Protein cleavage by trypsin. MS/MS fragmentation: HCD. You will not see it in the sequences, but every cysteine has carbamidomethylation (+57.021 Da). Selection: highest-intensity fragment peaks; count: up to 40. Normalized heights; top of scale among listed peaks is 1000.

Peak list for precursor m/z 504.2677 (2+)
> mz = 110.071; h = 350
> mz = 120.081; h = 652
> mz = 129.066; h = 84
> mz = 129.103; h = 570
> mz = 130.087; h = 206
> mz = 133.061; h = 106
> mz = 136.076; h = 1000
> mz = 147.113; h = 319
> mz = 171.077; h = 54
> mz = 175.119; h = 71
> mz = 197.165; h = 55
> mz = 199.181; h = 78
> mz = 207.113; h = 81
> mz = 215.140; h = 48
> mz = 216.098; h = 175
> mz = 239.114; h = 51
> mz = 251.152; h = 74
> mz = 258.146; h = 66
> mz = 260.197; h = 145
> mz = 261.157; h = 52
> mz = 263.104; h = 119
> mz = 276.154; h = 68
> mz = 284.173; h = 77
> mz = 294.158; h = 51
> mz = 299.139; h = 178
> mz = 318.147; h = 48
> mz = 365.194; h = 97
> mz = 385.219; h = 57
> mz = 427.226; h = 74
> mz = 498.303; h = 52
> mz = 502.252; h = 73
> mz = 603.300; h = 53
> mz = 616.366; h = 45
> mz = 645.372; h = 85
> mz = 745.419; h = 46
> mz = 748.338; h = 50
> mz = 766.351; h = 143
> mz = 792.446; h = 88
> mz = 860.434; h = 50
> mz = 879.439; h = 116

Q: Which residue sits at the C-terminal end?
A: Lysine [K].

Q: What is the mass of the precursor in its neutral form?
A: A neutral mass of 1006.521 Da follows from (m/z − 1.00728) × 2.

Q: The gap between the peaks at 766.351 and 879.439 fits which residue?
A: Subtraction gives 113.088, which matches the residue mass of leucine or isoleucine (L/I) (113.084).

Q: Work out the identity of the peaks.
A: 129.103 (y1-H2O), 147.113 (y1), 130.087 (y1-NH3), 260.197 (y2), 766.351 (y6), 879.439 (y7), 748.338 (b6)

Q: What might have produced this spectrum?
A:
#1 KLMDMELK [probable, 90%]